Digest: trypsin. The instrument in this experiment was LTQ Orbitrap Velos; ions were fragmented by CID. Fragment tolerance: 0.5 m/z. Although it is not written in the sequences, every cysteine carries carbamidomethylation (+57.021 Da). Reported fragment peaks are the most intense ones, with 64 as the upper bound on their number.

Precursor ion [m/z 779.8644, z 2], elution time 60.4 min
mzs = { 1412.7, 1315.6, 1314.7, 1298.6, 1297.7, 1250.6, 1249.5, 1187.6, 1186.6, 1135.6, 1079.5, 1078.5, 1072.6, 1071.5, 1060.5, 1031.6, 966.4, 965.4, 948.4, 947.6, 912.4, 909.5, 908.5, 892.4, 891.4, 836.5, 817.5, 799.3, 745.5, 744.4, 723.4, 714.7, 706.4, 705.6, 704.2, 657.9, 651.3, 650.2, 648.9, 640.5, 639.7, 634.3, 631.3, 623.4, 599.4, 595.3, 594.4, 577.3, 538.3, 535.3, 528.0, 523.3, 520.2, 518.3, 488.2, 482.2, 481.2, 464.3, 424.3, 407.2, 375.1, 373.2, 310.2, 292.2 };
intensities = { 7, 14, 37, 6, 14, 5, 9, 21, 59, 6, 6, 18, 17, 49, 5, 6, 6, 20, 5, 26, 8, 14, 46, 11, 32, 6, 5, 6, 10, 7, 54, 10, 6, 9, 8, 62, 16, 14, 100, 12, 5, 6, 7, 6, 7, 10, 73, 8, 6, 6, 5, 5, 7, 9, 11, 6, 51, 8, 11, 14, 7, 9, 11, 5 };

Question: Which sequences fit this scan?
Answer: IMQDYQGELGNYK
Match confidence: confident
Close rivals: none close

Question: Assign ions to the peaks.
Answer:
292.2  y2-H2O
310.2  y2
373.2  b3
407.2  y3-NH3
424.3  y3
464.3  y4-NH3
481.2  y4
482.2  y4 13C
488.2  b4
577.3  y5-NH3
594.4  y5
595.3  y5 13C
623.4  a5
634.3  b5-NH3
648.9  y11-H2O++
651.3  b5
657.9  y11++
723.4  y6
836.5  b7
891.4  y8-NH3
892.4  y8-NH3 13C
908.5  y8
909.5  y8 13C
947.6  b8-H2O
965.4  b8
966.4  b8 13C
1060.5  b9-H2O
1071.5  y9
1072.6  y9 13C
1078.5  b9
1079.5  b9 13C
1135.6  b10
1186.6  y10
1187.6  y10 13C
1249.5  b11
1250.6  b11 13C
1297.7  y11-NH3
1298.6  y11-NH3 13C
1314.7  y11
1315.6  y11 13C
1412.7  b12

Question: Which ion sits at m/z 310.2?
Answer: Identity of m/z 310.2: y2 - the last 2 residues (YK), charge 1+.